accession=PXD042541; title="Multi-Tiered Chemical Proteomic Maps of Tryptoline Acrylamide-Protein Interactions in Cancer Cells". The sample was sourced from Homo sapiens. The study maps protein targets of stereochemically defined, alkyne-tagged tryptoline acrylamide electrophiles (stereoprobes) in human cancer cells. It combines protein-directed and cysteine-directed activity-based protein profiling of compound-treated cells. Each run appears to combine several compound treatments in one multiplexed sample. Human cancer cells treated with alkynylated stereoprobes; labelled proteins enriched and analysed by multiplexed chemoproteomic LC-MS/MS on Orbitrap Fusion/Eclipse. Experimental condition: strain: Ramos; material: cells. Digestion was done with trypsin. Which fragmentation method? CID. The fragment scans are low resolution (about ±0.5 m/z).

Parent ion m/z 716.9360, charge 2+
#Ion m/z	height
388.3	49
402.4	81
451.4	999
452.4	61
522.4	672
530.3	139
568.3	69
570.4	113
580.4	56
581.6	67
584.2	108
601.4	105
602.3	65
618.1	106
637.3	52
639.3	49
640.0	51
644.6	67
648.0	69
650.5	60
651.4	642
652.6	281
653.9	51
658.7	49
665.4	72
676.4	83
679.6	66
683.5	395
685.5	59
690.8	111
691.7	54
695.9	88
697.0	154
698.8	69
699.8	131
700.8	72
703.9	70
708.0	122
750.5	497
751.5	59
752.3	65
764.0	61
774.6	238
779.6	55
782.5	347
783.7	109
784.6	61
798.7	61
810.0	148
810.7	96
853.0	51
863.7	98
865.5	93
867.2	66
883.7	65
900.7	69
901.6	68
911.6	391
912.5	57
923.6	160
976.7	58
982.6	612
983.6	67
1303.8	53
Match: DLLDLLVEAK(+304.21)
Confidence in the match: almost certain
Not ruled out: none in contention
Explained intensity: 61%; Bond coverage: 6 of 9; Residues whose order the peaks leave open: D1-D4
Interpreted peaks: 451.4 y1 | 452.4 y1 iso1 | 522.4 y2 | 570.4 b5 | 651.4 y3 | 652.6 y3 iso1 | 665.4 b6-H2O | 683.5 b6 | 708.0 prec-H2O 2+ | 750.5 y4 | 751.5 y4 iso1 | 782.5 b7 | 783.7 b7 iso1 | 863.7 y5 | 911.6 b8 | 912.5 b8 iso1 | 976.7 y6 | 982.6 b9 | 983.6 b9 iso1